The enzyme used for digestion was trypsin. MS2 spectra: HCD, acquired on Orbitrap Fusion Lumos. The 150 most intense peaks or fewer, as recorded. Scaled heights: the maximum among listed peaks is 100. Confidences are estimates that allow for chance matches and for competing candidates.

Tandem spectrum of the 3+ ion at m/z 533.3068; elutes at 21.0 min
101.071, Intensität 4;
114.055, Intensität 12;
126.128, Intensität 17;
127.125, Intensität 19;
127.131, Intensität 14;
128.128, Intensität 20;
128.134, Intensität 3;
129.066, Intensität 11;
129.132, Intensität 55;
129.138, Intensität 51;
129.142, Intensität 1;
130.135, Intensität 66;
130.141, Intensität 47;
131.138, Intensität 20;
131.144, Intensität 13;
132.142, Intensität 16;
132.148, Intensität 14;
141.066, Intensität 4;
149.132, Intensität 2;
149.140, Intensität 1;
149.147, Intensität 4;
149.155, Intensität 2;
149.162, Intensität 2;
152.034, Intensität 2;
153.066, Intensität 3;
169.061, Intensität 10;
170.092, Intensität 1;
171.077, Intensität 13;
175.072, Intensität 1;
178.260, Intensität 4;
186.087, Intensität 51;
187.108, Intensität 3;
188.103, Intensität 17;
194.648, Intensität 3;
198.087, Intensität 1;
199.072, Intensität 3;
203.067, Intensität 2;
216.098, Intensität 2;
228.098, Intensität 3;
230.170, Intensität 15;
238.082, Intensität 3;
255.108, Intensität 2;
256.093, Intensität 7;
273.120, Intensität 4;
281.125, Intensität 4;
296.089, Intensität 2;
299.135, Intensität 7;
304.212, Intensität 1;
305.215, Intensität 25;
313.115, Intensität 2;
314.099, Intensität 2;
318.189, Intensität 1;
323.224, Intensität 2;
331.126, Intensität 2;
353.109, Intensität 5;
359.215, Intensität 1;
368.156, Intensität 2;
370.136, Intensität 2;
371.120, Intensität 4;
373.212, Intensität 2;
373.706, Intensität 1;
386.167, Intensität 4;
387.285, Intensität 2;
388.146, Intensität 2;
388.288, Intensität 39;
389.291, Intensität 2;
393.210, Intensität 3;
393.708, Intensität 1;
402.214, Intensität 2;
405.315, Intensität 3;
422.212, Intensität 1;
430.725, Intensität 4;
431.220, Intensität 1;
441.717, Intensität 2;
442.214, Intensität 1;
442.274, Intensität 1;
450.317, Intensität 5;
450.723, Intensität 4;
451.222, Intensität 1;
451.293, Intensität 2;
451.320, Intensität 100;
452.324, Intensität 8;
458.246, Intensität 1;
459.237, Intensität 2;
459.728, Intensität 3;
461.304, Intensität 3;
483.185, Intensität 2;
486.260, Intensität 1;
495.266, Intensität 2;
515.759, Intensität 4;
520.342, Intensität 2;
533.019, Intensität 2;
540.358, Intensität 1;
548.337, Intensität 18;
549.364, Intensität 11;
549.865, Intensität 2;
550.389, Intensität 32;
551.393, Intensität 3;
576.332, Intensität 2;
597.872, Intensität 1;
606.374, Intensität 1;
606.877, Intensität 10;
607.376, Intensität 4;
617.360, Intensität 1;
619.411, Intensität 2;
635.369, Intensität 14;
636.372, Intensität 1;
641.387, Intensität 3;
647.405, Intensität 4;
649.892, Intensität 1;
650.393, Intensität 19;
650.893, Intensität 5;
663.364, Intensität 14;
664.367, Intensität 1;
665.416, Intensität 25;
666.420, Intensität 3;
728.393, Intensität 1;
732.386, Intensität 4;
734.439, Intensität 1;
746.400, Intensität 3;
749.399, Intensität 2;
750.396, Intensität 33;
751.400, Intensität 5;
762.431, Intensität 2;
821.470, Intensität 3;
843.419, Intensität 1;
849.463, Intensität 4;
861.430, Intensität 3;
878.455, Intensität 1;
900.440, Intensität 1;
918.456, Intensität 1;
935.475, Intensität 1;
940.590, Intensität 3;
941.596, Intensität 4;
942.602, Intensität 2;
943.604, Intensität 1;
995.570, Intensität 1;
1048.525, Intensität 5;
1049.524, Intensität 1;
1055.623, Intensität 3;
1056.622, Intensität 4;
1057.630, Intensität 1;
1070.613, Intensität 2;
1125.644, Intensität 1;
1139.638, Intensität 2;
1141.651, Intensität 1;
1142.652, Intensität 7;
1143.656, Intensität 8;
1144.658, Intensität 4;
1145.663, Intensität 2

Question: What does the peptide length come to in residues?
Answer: 9 residues in total.

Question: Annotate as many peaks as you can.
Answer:
451.320: y1
130.135: tag reporter
129.132: tag reporter
129.138: tag reporter
130.141: tag reporter
750.396: int SDK[+304.2071]D
550.389: y2
305.215: intact tag
665.416: y3
128.128: tag reporter
131.138: tag reporter
127.125: tag reporter
650.393: y6++
126.128: tag reporter
132.142: tag reporter
132.148: tag reporter
663.364: int DK[+304.2071]D
635.369: int SDK[+304.2071]
127.131: tag reporter
131.144: tag reporter
171.077: b2
114.055: b1
549.364: y4++
606.877: y5++
452.324: y1 isotope
299.135: b3
1048.525: b7
751.400: int SDK[+304.2071]D isotope
650.893: y6++ isotope
281.125: b3-H2O
515.759: b7-H2O++
647.405: y3-H2O
273.120: int GQS
101.071: immonium Q
386.167: b4
607.376: y5++ isotope
551.393: y2 isotope
153.066: b2-H2O
666.420: y3 isotope
641.387: y6-H2O++
128.134: tag reporter
255.108: int GQS-H2O
549.865: y4++ isotope
762.431: int DK[+304.2071]DV
368.156: b4-H2O
483.185: b5-H2O
313.115: int QSD-H2O
388.146: int GQSD
331.126: int QSD
597.872: y5-H2O++
664.367: int DK[+304.2071]D isotope
540.358: y4-H2O++
636.372: int SDK[+304.2071] isotope
458.246: b6-H2O++
617.360: int SDK[+304.2071]-H2O
129.142: tag reporter
1049.524: b7 isotope

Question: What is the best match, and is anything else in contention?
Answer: [+42.0106]-AGQSDK[+304.2071]DVK[+304.2071] [firm]

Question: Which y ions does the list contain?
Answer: y1, y2, y3, y4, y5 and y6.

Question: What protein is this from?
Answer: Cytochrome b5 (Cyb5a, P56395), residues 2 to 10.

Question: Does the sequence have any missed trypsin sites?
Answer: Yes; the enzyme missed 1, after K6.